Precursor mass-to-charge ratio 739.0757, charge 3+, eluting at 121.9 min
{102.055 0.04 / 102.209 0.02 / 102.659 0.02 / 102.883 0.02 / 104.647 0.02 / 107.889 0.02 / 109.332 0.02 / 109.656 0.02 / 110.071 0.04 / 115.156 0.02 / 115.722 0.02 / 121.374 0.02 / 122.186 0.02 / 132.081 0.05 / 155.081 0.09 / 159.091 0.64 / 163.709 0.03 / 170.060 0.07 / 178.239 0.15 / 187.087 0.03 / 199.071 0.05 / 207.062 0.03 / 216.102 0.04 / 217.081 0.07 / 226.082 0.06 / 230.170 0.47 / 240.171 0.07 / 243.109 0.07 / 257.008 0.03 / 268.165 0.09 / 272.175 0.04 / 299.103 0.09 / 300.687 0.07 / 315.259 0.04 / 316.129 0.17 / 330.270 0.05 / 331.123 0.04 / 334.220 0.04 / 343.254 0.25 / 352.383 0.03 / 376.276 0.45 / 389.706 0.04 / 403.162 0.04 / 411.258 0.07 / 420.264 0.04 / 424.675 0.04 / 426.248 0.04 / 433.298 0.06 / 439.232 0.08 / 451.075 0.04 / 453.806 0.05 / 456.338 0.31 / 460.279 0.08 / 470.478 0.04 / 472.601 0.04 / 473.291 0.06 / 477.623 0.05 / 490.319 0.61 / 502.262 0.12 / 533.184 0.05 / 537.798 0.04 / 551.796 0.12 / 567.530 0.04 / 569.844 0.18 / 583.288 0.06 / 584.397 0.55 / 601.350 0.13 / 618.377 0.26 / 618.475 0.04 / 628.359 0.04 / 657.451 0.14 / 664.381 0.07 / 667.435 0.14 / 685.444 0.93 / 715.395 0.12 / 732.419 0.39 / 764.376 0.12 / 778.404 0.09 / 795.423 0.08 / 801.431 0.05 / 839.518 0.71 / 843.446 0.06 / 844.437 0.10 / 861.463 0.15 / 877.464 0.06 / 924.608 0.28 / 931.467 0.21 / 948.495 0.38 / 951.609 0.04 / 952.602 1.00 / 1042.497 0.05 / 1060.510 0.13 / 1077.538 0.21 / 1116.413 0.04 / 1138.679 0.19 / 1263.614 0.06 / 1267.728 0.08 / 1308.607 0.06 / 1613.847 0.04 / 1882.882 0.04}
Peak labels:
| m/z | ion |
|---|---|
| 102.055 | imm(E) |
| 155.081 | int. PG |
| 159.091 | imm(W) |
| 199.071 | int. ES-H2O |
| 217.081 | int. ES |
| 230.170 | tag ion |
| 243.109 | int. NQ |
| 268.165 | int. PGL |
| 315.259 | a1 |
| 316.129 | int. WE |
| 331.123 | int. SEN |
| 343.254 | b1 |
| 376.276 | y1 |
| 403.162 | int. WES |
| 456.338 | b2 |
| 473.291 | y2-NH3 |
| 490.319 | y2 |
| 583.288 | int. PGLWE |
| 584.397 | b3 |
| 601.350 | y3-NH3 |
| 618.377 | y3 |
| 657.451 | a4 |
| 667.435 | b4-H2O |
| 685.444 | b4 |
| 715.395 | y4-NH3 |
| 732.419 | y4 |
| 839.518 | b6 |
| 843.446 | y5-H2O |
| 844.437 | y5-NH3 |
| 861.463 | y5 |
| 924.608 | a7 |
| 931.467 | y6-NH3 |
| 948.495 | y6 |
| 952.602 | b7 |
| 1060.510 | y7-NH3 |
| 1077.538 | y7 |
| 1138.679 | b8 |
| 1263.614 | y8 |
| 1267.728 | b9 |
Call: [TMT6plex]-IIQTPGLWESENQNK[TMT6plex]
Confidence: near certain
Theoretical neutral mass: 2214.2050 Da
Precursor mass error: +0.1 ppm
Bonds covered: 13 of 14
Protein match: Ras-related protein Rab-18 (RAB18, A0ABI7XQJ9)
Position in protein: 169-183
Observed mass: 2214.205 Da

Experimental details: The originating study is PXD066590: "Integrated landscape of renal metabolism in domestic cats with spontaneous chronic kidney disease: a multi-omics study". Derived from Felis catus. Recorded for this sample: material: kidney medulla. Protease: trypsin. Run on Orbitrap Fusion Lumos.